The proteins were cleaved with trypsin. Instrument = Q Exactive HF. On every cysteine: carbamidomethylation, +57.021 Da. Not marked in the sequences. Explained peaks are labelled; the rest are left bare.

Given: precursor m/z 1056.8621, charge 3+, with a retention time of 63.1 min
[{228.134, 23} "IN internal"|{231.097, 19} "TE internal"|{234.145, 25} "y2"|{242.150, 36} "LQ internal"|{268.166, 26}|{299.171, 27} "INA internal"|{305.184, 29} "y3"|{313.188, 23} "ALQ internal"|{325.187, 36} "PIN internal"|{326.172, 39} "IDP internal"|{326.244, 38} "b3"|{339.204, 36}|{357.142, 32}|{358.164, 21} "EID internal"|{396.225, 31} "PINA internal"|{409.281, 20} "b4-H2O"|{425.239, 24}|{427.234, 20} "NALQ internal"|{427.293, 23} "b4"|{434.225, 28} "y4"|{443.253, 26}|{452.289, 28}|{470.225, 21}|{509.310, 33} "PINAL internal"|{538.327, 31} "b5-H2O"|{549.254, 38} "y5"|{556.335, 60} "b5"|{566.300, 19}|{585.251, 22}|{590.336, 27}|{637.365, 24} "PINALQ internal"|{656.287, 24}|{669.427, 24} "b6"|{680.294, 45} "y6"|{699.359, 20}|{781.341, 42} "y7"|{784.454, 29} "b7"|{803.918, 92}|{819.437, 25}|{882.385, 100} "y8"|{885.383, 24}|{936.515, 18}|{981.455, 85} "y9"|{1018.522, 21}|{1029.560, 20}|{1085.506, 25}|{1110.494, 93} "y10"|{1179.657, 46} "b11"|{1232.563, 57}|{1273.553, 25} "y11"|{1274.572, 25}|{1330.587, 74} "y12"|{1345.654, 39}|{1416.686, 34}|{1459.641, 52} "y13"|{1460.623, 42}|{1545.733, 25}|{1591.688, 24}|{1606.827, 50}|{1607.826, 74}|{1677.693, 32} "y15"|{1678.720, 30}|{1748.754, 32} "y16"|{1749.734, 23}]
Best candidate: VIITEIDPINALQASMEGYEVTTMDEASK
How sure: 99%
Mods: none | Calculated mass: 3167.5254 Da | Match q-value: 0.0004 | Precursor neutral mass: 3167.564 Da | Stretches of unproven order: V1-I3, P8-A11, L12-Q13, S15-M16, S28-K29